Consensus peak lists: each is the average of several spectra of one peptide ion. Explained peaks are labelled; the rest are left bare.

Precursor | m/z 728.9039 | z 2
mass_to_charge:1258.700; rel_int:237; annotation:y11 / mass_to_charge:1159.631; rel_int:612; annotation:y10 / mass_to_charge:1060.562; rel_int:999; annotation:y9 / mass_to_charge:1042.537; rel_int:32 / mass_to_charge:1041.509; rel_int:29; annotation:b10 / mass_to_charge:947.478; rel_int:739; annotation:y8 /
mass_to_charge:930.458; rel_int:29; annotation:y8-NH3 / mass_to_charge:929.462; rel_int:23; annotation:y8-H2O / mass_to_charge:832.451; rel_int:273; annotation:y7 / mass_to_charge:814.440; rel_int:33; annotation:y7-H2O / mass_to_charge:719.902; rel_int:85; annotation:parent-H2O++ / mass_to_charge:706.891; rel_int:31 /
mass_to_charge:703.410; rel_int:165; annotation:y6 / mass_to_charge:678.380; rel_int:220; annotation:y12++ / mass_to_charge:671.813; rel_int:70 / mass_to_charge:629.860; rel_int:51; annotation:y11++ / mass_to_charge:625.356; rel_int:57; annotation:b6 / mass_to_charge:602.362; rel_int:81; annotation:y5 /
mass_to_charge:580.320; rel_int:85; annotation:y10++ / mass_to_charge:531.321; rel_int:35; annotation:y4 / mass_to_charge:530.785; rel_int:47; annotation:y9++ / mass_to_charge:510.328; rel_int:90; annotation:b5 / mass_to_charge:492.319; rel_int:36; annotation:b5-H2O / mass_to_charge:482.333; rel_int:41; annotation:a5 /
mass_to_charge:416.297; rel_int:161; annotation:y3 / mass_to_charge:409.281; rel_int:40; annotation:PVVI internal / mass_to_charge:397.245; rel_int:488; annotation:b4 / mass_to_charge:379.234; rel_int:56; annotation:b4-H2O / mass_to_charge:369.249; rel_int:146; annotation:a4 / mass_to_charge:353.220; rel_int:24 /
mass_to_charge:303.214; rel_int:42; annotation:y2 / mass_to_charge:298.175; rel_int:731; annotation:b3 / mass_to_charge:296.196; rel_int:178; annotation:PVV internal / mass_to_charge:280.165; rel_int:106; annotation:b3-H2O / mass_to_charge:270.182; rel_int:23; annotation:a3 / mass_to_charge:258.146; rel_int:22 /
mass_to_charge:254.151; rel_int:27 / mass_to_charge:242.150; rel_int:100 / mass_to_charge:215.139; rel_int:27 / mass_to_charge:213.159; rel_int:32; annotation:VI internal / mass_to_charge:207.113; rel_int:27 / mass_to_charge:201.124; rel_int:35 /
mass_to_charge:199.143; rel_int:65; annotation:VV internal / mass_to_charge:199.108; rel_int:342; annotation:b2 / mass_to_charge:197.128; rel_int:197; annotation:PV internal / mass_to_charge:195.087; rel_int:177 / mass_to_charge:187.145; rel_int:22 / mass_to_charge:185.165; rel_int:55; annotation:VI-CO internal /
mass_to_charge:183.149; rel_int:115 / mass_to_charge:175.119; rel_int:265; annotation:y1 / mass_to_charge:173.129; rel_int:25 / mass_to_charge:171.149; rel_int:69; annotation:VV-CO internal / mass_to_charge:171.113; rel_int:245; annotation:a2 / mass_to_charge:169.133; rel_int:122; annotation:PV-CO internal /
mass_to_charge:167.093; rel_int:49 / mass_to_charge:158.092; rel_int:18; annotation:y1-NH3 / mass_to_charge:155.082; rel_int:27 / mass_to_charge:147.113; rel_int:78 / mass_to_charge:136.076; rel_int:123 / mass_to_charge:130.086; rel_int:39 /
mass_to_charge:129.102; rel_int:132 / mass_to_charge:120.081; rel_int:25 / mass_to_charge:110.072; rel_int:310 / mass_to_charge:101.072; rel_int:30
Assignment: TPVVIDETADIKR 99%
Modified residues: none; Molecular formula: C63H109N17O22; Matched intensity: 83%; Bond coverage: 12 of 12; Protein match: Bifunctional aldehyde-alcohol dehydrogenase AdhE (adhE, P0A9Q7); Position in protein: 217-229; Species: Escherichia coli; Order not fixed by the main ion series: none

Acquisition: organism=Escherichia coli. The experiment used HCD for fragmentation.